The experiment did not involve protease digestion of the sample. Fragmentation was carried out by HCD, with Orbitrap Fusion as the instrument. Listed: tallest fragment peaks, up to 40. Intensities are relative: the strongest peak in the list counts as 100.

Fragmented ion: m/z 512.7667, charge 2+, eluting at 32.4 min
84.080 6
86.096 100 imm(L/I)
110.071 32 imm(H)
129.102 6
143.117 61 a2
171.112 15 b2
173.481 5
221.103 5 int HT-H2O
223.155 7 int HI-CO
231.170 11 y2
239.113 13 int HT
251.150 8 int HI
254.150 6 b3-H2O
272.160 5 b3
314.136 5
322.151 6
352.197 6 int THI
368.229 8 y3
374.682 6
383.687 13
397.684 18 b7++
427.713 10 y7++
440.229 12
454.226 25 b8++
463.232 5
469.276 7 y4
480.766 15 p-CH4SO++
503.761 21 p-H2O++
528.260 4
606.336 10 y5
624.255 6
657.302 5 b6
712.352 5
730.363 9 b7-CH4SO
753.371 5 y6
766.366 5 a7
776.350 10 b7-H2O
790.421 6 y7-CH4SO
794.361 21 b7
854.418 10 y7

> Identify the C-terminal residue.
That is valine (V).

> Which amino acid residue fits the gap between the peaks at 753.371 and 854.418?
Gap: 101.047 | Match: threonine (T) | Residue mass: 101.048

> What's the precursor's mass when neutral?
1023.519 Da. Working: subtract the proton mass 1.00728 from the m/z, then multiply by 2.

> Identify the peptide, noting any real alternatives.
GLTM[+15.9949]HTHIV (secure, 99%)

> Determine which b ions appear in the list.
b2, b3, b6, b7 and b8.

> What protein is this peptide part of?
Protein transport protein Sec31A (SEC31A, O94979), residues 1185 to 1193.

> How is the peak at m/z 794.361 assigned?
The ion b7 gives the peak at m/z 794.361; it corresponds to the first 7 residues (GLTMHTH), charge 1+.